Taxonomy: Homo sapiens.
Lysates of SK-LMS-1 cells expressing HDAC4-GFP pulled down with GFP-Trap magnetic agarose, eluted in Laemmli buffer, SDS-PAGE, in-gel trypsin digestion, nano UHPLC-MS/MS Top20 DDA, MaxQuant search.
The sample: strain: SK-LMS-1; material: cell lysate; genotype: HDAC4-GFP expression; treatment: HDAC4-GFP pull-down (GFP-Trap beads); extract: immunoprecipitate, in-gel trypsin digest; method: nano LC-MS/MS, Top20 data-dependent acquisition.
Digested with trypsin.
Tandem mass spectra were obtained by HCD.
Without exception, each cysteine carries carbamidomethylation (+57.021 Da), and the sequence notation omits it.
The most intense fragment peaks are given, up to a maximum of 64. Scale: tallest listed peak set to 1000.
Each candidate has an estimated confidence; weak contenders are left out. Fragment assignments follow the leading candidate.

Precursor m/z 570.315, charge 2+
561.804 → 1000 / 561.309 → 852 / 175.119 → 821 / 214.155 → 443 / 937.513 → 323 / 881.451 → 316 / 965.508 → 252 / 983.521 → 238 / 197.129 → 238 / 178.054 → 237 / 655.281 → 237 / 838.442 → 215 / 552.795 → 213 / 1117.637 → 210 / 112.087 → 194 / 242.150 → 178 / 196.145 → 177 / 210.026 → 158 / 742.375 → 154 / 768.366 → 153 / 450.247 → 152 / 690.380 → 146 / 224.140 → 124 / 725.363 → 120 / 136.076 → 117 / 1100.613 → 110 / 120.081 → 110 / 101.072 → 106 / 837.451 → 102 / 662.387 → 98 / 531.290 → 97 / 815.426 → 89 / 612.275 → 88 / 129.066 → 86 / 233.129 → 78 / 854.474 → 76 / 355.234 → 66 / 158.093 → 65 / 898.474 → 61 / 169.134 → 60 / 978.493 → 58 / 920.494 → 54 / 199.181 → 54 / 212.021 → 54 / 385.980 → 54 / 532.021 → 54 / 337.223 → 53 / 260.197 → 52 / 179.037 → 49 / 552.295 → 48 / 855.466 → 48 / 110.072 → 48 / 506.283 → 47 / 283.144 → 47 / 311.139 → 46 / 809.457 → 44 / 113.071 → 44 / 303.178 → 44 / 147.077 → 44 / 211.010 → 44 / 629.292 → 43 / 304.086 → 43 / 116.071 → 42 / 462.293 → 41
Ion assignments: 175.119 [y1+ +R]; 303.178 [y2+ +Q]; 450.247 [y3+ +F]; 898.474 [y7+]; 506.283 [y8++ +I]; 242.150 [b2+ +QI]; 355.234 [b3+ +L]; 690.380 [b6+ +IAE[+21.9819]]; 837.451 [b7+ +F]; 965.508 [b8+ +Q]; 158.093 [y1-NH3+]; 655.281 [y5-NH3+]; 768.366 [y6-NH3+]; 881.451 [y7-NH3+]; 224.140 [b2-H2O+]; 337.223 [b3-H2O+]; 101.072 [a1+]; 214.155 [a2+]; 662.387 [a6+]; 809.457 [a7+]; 937.513 [a8+]; 561.309 [precursor-H2O++]; 561.804 [precursor-NH3++]; 112.087 [imm. R-NH3]; 120.081 [imm. F]
Matches:
- QILIAEFQR with a sodium ion in place of a proton (+21.982 Da); the site is not settled 90%